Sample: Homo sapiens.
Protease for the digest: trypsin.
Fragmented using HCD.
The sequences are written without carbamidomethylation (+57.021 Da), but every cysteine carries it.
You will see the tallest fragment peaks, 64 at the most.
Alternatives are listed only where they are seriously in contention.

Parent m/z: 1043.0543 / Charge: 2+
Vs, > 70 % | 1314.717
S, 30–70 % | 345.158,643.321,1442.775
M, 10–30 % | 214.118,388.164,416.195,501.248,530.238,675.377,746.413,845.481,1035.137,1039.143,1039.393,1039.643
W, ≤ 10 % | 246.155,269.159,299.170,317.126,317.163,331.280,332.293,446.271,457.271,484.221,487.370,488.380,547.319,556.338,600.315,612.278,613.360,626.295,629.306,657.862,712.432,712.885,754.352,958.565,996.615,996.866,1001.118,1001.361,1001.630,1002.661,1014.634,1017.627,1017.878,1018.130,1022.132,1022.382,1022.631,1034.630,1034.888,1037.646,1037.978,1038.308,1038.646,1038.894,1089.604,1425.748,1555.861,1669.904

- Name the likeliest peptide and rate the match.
  [Carbamyl]-VAMANIQPQMLVAGATSIAR
Certainty: near certain, 99%

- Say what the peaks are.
  1314.717 -> y13, 1442.775 -> y14, 345.158 -> b3, 643.321 -> b6, 416.195 -> b4, 214.118 -> b2, 746.413 -> y8, 530.238 -> b5, 675.377 -> y7, 845.481 -> y9, 388.164 -> internal-AMAN, 317.126 -> internal-MAN, 1669.904 -> y16, 958.565 -> y10, 1555.861 -> y15, 547.319 -> y5, 1425.748 -> y14-NH3, 246.155 -> y2, 1089.604 -> y11, 657.862 -> y13^2, 446.271 -> y4, 317.163 -> a3, 626.295 -> b6-NH3, 712.885 -> y14-H2O^2, 299.170 -> internal-ANI, 754.352 -> b7-NH3

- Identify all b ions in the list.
  b2, b3, b4, b5 and b6.

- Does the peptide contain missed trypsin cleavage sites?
  No, none.

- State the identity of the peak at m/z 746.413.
  m/z 746.413 is due to y8, that is, the last 8 residues (AGATSIAR), charge 1+.